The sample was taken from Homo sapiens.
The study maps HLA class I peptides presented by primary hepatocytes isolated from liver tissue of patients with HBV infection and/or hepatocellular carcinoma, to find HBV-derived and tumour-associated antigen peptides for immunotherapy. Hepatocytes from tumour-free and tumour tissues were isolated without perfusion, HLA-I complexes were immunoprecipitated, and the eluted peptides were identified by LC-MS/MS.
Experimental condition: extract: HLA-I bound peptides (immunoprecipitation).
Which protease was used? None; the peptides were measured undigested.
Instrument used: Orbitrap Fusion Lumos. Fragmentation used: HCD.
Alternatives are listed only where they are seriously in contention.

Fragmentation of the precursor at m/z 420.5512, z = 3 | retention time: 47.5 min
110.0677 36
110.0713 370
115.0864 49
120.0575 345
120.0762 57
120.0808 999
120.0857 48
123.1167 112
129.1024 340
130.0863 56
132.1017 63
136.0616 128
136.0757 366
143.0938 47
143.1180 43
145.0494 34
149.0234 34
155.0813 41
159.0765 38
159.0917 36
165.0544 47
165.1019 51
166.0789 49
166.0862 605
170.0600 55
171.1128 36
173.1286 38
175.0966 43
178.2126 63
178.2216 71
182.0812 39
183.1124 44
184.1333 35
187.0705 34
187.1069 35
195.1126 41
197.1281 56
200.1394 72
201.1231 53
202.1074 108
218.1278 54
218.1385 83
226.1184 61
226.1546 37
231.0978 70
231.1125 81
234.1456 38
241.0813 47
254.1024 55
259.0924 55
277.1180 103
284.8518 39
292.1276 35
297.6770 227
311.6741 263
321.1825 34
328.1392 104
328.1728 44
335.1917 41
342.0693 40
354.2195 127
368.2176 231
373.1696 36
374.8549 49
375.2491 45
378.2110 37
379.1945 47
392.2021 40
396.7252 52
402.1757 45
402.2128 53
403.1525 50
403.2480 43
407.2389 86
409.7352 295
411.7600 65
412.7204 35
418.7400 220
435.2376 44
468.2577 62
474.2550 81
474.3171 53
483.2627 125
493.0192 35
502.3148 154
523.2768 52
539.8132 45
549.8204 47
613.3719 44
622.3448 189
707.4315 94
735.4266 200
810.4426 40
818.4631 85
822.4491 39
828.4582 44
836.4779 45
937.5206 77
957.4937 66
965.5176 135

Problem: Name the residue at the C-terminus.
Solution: F, phenylalanine.

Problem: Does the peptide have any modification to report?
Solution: No, none.

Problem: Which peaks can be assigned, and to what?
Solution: y1 +F 166.0862, b4 523.2768, b5 +V 622.3448, b5²⁺ 311.6741, b6 +I 735.4266, b6²⁺ 368.2176, b7 +T 836.4779, b7²⁺ 418.7400, b8 +E 965.5176, b8²⁺ 483.2627, y2-H2O 277.1180, b7-H2O 818.4631, b7-H2O²⁺ 409.7352, b8-H2O²⁺ 474.2550, a6 707.4315, a8 937.5206, int TV-CO 173.1286, int TV-H2O 183.1124, int TV 201.1231, int TE 231.0978, int EE-H2O 241.0813, int EE 259.0924, immonium H 110.0713, immonium F 120.0808

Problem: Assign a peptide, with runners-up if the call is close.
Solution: HQRTVITEEF [near certain, 99%]

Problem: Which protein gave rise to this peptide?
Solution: Far upstream element-binding protein 3 (FUBP3, Q96I24), residues 73 to 82.

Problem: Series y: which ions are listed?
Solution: y1.